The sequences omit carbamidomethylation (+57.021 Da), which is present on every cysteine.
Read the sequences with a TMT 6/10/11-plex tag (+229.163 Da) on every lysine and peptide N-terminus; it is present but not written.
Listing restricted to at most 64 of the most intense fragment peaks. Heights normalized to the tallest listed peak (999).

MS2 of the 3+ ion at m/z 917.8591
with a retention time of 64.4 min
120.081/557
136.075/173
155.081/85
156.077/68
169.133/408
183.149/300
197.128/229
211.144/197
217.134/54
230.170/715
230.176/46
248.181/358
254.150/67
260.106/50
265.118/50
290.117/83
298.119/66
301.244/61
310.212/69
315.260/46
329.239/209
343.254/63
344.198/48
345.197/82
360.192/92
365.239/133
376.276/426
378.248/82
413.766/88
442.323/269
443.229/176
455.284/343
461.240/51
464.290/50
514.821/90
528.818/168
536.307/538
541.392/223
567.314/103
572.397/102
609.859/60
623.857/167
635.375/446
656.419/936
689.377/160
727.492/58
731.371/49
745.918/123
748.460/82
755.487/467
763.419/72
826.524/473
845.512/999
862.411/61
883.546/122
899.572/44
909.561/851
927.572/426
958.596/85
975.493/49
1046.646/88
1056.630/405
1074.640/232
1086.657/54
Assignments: imm. F = 120.081; imm. Y = 136.075; internal PV-CO = 169.133; internal IP-CO = 183.149; internal PV = 197.128; internal IP = 211.144; tag ion = 230.170; internal VC = 260.106; internal YT = 265.118; internal TMG = 290.117; a1+ = 301.244; internal PIV = 310.212; b1+ = 329.239; internal FPV = 344.198; internal PVY = 360.192; y1+ = 376.276; b2+ = 442.323; internal PVYT = 461.240; y2+ = 536.307; b3+ = 541.392; y3+ = 635.375; b4+ = 656.419; a5+ = 727.492; y4+ = 748.460; b5+ = 755.487; b6+ = 826.524; y5+ = 845.512; a7+ = 899.572; b7-H2O+ = 909.561; b7+ = 927.572; y6+ = 958.596; a8+ = 1046.646; b8-H2O+ = 1056.630; b8+ = 1074.640; y8+ = 1086.657
Best candidate: VLVDVATFPVYTMGAIPIVCK
Match probability: 99%
Competing matches: none found
Mods: only the fixed ones
Calculated monoisotopic mass: 2750.5520 Da
Precursor mass error: +1.2 ppm
Share of listed intensity explained: 77%
Protein match: Endonuclease domain containing 1 (Endod1, D3ZIP8)
Neutral mass: 2750.555 Da
Order not fixed by the main ion series: P9-M13, G14-A15

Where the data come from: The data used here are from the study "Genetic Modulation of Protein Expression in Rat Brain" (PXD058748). Source organism: Rattus norvegicus. Recorded for this sample: material: whole brain. Protease for the digest: trypsin. Instrument = Orbitrap Fusion; fragmentation = HCD.